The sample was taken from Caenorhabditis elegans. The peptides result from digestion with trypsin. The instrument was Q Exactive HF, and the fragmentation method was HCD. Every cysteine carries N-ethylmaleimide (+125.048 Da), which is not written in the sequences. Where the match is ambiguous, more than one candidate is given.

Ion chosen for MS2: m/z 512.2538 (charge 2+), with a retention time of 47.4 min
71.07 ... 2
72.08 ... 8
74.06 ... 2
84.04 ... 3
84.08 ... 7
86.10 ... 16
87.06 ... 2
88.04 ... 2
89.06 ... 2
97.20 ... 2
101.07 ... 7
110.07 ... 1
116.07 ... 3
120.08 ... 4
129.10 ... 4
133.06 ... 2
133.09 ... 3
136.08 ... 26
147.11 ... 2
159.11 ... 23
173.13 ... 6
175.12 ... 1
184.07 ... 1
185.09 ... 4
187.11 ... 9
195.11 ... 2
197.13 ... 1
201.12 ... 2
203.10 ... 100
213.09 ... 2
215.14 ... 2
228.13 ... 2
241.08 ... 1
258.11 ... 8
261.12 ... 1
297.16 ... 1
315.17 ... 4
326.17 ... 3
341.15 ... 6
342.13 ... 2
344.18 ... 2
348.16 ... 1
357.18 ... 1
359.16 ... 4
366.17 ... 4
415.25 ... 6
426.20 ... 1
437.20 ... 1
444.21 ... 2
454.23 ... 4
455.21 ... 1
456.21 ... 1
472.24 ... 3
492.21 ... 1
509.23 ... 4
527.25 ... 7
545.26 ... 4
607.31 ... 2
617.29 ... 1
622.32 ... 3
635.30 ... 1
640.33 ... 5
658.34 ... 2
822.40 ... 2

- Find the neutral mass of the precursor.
  Subtract 1.00728 from the m/z and multiply the result by 2: 1022.493 Da.

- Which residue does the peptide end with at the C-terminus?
  Serine, symbol S.

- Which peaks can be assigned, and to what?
  203.10 is y2 +PS; 366.17 is y3 +Y; 187.11 is b2 +SV; 315.17 is b3 +Q; 444.21 is b4 +E; 545.26 is b5 +T; 658.34 is b6 +L; 88.04 is y1-H2O; 185.09 is y2-H2O; 348.16 is y3-H2O; 297.16 is b3-H2O; 426.20 is b4-H2O; 527.25 is b5-H2O; 640.33 is b6-H2O; 159.11 is a2; 197.13 is internal TL-H2O; 215.14 is internal TL; 228.13 is internal VQ; 258.11 is internal QE; 261.12 is internal YP; 326.17 is internal ETL-H2O; 341.15 is internal QET-H2O; 344.18 is internal ETL; 357.18 is internal VQE; 359.16 is internal QET; 472.24 is internal QETL; 72.08 is imm V; 74.06 is imm T; 84.04 is imm E-H2O; 86.10 is imm L/I; 101.07 is imm Q; 136.08 is imm Y

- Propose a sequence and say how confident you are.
  #1 SVQETLYPS | 0.99

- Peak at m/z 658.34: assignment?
  Peak at m/z 658.34, assigned b6: the first 6 residues (SVQETL), charge 1+.

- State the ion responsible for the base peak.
  That's y2 at m/z 203.10, in other words the last 2 residues (PS), charge 1+.

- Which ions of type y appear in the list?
  y2 and y3.